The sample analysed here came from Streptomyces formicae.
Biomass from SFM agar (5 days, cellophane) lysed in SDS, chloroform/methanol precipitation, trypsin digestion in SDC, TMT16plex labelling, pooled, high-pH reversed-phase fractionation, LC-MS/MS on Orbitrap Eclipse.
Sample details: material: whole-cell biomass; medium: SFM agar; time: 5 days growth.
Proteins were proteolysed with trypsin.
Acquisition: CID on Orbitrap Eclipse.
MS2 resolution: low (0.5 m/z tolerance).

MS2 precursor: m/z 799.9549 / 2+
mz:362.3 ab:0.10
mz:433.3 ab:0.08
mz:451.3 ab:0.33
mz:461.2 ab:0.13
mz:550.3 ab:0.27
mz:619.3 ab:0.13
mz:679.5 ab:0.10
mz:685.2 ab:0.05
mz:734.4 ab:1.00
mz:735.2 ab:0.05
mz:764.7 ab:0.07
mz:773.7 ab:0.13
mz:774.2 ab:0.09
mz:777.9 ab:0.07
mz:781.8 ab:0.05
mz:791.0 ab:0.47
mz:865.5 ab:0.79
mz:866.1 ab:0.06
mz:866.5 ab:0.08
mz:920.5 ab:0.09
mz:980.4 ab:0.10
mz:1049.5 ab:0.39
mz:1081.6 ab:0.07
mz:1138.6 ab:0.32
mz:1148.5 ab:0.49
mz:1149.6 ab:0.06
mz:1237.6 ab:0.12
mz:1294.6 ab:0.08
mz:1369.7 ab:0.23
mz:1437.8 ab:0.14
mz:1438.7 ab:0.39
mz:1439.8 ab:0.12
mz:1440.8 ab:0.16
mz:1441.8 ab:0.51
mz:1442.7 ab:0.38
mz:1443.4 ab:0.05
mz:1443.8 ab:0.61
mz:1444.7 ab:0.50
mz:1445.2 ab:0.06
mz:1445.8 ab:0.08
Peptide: [TMTpro]-GVGTDWEVK[TMTpro] (0.99)
Mods: a TMTpro tag on the N-terminus and a TMTpro tag on K9
Elemental formula: C60[13C]14H117N13[15N]4O21
Calculated mass: 1597.8961 Da
Error: -0.5 ppm
Intensity explained: 55%
Cleavages seen: 8 of 8
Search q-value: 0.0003
Ions assigned:
mz:362.3 ab:0.10 b1
mz:433.3 ab:0.08 ?
mz:451.3 ab:0.33 y1
mz:461.2 ab:0.13 b2
mz:550.3 ab:0.27 y2
mz:619.3 ab:0.13 b4
mz:679.5 ab:0.10 y3
mz:685.2 ab:0.05 ?
mz:734.4 ab:1.00 b5
mz:735.2 ab:0.05 ?
mz:764.7 ab:0.07 ?
mz:773.7 ab:0.13 ?
mz:774.2 ab:0.09 ?
mz:777.9 ab:0.07 ?
mz:781.8 ab:0.05 ?
mz:791.0 ab:0.47 parent-18^2
mz:865.5 ab:0.79 y4
mz:866.1 ab:0.06 ?
mz:866.5 ab:0.08 ?
mz:920.5 ab:0.09 b6
mz:980.4 ab:0.10 y5
mz:1049.5 ab:0.39 b7
mz:1081.6 ab:0.07 y6
mz:1138.6 ab:0.32 y7
mz:1148.5 ab:0.49 b8
mz:1149.6 ab:0.06 b8 13C
mz:1237.6 ab:0.12 y8
mz:1294.6 ab:0.08 ?
mz:1369.7 ab:0.23 ?
mz:1437.8 ab:0.14 ?
mz:1438.7 ab:0.39 ?
mz:1439.8 ab:0.12 ?
mz:1440.8 ab:0.16 ?
mz:1441.8 ab:0.51 ?
mz:1442.7 ab:0.38 ?
mz:1443.4 ab:0.05 ?
mz:1443.8 ab:0.61 ?
mz:1444.7 ab:0.50 ?
mz:1445.2 ab:0.06 ?
mz:1445.8 ab:0.08 ?